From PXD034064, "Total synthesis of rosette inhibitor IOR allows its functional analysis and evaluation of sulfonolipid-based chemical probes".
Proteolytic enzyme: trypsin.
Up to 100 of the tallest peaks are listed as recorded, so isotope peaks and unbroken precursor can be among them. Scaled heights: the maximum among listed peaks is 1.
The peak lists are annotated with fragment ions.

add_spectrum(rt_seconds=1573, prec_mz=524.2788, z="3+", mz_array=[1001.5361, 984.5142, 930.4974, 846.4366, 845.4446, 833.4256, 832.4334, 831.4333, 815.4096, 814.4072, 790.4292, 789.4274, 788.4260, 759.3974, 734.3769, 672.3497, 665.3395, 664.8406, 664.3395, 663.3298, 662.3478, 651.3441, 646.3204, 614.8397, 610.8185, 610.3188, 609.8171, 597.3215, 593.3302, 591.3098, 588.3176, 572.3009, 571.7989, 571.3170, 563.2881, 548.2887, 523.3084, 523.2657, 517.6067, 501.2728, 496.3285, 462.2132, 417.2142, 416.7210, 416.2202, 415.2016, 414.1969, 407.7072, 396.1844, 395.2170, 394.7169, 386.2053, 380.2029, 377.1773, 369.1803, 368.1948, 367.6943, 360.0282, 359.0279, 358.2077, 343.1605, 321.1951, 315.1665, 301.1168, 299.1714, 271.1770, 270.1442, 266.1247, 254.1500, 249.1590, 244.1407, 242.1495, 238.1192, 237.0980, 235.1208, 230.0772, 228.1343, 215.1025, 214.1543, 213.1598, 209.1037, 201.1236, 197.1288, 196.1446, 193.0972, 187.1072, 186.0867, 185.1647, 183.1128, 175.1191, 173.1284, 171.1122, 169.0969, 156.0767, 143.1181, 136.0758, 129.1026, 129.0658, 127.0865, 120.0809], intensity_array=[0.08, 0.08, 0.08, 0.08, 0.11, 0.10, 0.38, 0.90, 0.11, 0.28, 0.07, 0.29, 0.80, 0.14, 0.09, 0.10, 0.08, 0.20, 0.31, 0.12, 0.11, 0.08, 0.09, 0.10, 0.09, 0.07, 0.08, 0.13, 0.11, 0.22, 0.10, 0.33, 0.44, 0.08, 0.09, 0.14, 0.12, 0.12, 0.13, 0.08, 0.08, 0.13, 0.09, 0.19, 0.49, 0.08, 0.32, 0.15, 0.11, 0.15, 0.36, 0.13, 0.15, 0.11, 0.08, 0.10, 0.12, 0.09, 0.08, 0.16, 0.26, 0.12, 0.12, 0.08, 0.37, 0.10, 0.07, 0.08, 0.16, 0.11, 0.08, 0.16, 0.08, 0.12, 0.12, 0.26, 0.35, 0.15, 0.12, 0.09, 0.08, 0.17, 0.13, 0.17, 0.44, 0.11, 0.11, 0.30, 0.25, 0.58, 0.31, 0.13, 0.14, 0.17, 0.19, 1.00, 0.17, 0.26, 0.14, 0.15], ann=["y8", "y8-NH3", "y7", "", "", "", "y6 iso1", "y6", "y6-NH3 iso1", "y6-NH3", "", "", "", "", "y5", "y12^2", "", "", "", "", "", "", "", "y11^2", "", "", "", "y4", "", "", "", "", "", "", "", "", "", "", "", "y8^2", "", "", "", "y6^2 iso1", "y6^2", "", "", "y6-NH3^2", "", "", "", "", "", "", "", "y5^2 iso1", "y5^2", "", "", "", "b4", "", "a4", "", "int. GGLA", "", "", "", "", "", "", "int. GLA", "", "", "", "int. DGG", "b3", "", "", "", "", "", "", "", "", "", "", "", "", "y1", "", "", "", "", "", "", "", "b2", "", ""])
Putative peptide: GAVDGGLAVPHNHK[+43.0058]R, 75%
Observed mass: 1569.815 Da